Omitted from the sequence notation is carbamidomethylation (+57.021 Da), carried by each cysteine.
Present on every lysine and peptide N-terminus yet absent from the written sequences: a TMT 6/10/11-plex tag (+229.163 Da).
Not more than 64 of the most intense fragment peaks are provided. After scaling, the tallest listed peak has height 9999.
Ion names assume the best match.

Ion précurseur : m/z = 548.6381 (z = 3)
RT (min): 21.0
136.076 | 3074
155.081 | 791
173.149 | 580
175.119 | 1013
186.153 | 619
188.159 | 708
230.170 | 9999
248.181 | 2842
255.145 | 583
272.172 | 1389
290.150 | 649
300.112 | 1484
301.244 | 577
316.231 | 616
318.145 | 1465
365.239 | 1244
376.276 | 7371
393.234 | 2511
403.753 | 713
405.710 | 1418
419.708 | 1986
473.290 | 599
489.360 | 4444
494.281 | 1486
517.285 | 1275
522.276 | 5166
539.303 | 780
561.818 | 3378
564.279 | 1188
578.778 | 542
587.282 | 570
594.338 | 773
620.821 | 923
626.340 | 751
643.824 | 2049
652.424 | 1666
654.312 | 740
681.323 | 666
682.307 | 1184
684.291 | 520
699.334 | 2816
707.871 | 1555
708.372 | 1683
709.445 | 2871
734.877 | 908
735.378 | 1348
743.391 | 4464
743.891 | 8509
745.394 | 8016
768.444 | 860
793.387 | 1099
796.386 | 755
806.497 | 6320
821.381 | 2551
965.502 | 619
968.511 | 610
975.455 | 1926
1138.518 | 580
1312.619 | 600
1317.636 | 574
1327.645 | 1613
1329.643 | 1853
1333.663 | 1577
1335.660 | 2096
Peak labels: 376.276 [y1 +K]; 489.360 [y2 +I]; 652.424 [y3 +Y]; 709.445 [y4 +G]; 806.497 [y5 +P]; 403.753 [y5++]; 561.818 [y7++ +CR]; 626.340 [y8++ +E]; 393.234 [b1 +Y]; 522.276 [b2 +E]; 682.307 [b3 +C]; 419.708 [b4++ +R]; 473.290 [y6-NH3++]; 821.381 [b4-NH3]; 975.455 [b6-NH3]; 1138.518 [b7-NH3]; 365.239 [a1]; 494.281 [a2]; 654.312 [a3]; 155.081 [internal PG]; 318.145 [internal PGY]; 136.076 [imm. Y]; 230.170 [intact tag]
Top candidate: YECRPGYIK [99%]
PTMs: only the fixed ones | Calculated mass: 1642.8907 Da | Mass error: +1.1 ppm | Intensity explained: 50% | Stretches of unproven order: none

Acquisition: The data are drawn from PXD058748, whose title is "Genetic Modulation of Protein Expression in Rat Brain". Species of origin: Rattus norvegicus. Experimental condition: material: whole brain. The digestion used trypsin. Instrument used: Orbitrap Fusion. Fragmentation used: HCD.